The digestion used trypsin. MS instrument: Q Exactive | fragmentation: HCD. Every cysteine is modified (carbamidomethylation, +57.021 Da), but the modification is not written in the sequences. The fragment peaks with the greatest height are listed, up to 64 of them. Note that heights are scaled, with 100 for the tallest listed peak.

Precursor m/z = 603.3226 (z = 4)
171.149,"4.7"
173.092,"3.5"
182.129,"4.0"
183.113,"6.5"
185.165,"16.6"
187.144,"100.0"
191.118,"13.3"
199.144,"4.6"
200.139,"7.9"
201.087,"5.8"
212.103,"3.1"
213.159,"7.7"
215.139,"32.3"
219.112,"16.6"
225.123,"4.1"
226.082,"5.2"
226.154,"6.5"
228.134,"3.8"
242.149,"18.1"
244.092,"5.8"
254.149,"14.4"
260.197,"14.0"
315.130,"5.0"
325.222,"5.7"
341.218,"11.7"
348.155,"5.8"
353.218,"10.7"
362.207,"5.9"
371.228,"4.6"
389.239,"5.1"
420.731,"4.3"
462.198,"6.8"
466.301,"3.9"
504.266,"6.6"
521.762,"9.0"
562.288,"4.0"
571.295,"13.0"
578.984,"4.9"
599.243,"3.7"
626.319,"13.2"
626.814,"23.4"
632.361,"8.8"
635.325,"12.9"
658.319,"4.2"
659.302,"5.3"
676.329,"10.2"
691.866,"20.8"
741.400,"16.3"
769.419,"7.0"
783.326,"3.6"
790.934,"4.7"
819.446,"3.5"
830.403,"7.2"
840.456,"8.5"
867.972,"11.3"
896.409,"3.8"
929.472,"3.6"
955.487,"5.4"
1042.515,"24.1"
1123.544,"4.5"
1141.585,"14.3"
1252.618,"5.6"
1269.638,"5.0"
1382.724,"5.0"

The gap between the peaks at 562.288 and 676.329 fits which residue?
Taking the difference yields 114.041, in agreement with asparagine (N), residue mass 114.043.

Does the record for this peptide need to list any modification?
No modifications to list.

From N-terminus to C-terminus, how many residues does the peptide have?
Length: 22 residues.

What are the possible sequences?
TLFAENPGVVIQVSDAHKDELK (confidence 99%)

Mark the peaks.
[(187.14, "a2"), (215.14, "b2"), (1042.52, "y9"), (626.81, "y11-NH3^2+"), (691.87, "y12^2+"), (242.15, "int IQ"), (185.17, "int VI-CO"), (219.11, "int FA"), (741.40, "y13^2+"), (254.15, "int PGV"), (1141.59, "y10"), (260.20, "y2"), (191.12, "int FA-CO"), (626.32, "y11-H2O^2+"), (571.30, "y10^2+"), (635.33, "y11^2+"), (341.22, "int VIQ"), (867.97, "y16^2+"), (353.22, "int PGVV"), (676.33, "b6"), (521.76, "y9^2+"), (632.36, "y5"), (840.46, "y7"), (200.14, "int QV-CO"), (213.16, "int VI"), (830.40, "b8"), (769.42, "y6"), (462.20, "int FAEN"), (504.27, "y4"), (362.21, "b3"), (348.16, "int FAE"), (244.09, "int EN"), (201.09, "int AE"), (1252.62, "y11-NH3"), (955.49, "y8"), (659.30, "b6-NH3"), (226.08, "int EN-H2O"), (389.24, "y3"), (1269.64, "y11"), (315.13, "int AEN"), (1382.72, "y12"), (578.98, "y16^3+"), (790.93, "y14^2+"), (171.15, "int VV-CO"), (199.14, "int VV"), (371.23, "y3-H2O"), (420.73, "y7^2+"), (658.32, "b6-H2O"), (562.29, "b5"), (466.30, "int PGVVI"), (228.13, "int QV"), (929.47, "b9"), (819.45, "y15^2+"), (173.09, "int AE-CO"), (212.10, "int NP")]